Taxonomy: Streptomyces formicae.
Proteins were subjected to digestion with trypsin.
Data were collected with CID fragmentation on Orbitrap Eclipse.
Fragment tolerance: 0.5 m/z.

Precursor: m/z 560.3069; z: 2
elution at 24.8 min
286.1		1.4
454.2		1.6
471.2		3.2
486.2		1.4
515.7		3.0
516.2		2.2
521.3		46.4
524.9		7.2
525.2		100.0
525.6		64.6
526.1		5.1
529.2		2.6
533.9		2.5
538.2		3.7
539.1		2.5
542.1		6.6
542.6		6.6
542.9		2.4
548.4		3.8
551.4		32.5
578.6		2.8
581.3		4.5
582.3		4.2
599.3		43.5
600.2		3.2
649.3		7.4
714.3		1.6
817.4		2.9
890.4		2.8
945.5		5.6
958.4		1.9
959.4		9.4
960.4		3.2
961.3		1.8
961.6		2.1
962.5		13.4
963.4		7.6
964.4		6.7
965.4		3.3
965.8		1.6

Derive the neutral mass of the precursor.
The m/z less the proton mass (1.00728), all multiplied by 2, is 1118.599 Da.

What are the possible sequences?
(tmtpro)-TDQPAQR, probability 99%

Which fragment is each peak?
286.1 [y2-17], 454.2 [y4-17], 471.2 [y4], 521.3 [b2], 551.4 [precursor-18^2], 581.3 [y5-18], 599.3 [y5], 600.2 [y5 M+1], 649.3 [b3], 817.4 [b5], 945.5 [b6]

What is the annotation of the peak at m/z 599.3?
Peak at m/z 599.3, assigned y5: the last 5 residues (QPAQR), charge 1+.

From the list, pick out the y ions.
y4 and y5.

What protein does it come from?
Iron-sulfur-binding reductase (KY5_4231c, A0A291QC13), residues 43 to 49.